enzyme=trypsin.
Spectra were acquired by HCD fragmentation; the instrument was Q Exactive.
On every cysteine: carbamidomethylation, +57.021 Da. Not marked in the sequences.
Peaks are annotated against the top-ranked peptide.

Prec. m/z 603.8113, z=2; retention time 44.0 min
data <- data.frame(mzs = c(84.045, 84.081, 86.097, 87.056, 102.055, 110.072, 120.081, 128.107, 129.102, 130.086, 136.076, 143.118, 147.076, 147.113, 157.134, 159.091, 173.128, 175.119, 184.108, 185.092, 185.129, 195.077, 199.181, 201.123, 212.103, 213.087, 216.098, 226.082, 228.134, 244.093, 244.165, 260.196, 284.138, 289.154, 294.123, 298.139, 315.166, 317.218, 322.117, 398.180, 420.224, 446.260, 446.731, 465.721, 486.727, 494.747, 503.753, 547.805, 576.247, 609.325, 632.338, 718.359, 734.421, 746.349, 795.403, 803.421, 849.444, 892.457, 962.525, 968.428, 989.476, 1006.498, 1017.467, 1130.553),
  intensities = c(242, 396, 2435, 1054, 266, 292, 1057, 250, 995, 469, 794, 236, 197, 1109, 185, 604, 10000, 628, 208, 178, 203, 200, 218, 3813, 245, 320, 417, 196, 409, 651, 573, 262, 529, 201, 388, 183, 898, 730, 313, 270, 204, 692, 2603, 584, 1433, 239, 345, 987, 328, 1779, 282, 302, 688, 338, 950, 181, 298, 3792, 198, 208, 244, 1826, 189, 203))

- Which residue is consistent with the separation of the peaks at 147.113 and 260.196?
  Spacing 113.083 -> leucine or isoleucine (L/I), residue mass 113.084.

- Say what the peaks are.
  147.113: y1 +K, 260.196: y2 +L, 317.218: y3 +G, 446.260: y4 +E, 609.325: y5 +Y, 795.403: y6 +W, 892.457: y7 +P, 446.731: y7^2, 1006.498: y8 +N, 503.753: y8^2, 201.123: b2 +SI, 315.166: b3 +N, 129.102: y1-H2O, 130.086: y1-NH3, 989.476: y8-NH3, 494.747: y8-H2O^2, 298.139: b3-NH3, 173.128: a2, 184.108: int. NP-CO, 212.103: int. NP, 228.134: int. IN, 284.138: int. PW, 398.180: int. NPW, 576.247: int. PWYE, 746.349: int. PWYEGL, 84.045: imm(E-H2O), 84.081: imm(K-NH3), 86.097: imm(L/I), 87.056: imm(N), 102.055: imm(E), 136.076: imm(Y), 159.091: imm(W)

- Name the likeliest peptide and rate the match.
  SINPWYEGLK
Reliability: 99%
Other contenders: none found